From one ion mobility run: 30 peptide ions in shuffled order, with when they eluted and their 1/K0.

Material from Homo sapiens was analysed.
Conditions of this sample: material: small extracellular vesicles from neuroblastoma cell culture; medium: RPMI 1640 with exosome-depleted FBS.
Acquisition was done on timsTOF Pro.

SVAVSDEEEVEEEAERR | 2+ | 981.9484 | 23.0 min | 1.189
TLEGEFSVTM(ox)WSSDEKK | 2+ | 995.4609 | 31.9 min | 1.195
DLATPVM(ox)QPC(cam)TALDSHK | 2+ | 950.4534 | 25.1 min | 1.117
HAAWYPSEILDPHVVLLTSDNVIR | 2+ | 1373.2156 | 49.6 min | 1.366
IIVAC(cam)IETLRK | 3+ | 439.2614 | 27.2 min | 0.749
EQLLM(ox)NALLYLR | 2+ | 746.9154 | 48.9 min | 1.033
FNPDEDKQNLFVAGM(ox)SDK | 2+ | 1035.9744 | 25.4 min | 1.155
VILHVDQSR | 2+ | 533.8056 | 13.9 min | 0.880
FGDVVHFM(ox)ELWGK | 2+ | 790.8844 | 40.9 min | 1.051
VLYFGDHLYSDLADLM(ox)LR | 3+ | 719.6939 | 50.4 min | 0.968
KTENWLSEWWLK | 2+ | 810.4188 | 46.3 min | 1.052
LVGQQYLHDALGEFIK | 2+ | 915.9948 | 46.3 min | 1.174
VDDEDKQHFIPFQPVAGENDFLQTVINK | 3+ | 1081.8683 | 48.1 min | 1.058
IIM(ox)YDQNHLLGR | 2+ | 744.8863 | 25.0 min | 1.030
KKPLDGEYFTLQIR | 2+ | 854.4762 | 31.0 min | 1.096
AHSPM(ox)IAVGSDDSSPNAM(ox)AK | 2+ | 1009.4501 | 14.6 min | 1.133
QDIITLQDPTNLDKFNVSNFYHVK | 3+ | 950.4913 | 45.0 min | 1.143
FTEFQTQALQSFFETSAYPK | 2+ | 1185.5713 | 52.7 min | 1.269
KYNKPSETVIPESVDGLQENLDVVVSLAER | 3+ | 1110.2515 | 51.4 min | 1.074
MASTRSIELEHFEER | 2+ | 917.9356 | 18.5 min | 1.094
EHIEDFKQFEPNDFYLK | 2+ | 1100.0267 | 36.7 min | 1.215
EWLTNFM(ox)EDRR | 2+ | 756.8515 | 27.9 min | 1.014
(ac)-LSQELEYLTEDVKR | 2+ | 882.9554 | 42.7 min | 1.123
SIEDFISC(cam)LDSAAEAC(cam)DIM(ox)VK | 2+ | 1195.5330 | 55.0 min | 1.244
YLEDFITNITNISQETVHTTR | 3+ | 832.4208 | 50.0 min | 1.043
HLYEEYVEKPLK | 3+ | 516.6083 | 20.9 min | 0.801
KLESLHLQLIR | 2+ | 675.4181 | 27.9 min | 0.990
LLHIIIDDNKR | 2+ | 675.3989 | 21.9 min | 0.987
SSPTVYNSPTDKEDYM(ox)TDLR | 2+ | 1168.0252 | 22.3 min | 1.250
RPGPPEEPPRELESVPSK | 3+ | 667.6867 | 18.9 min | 0.901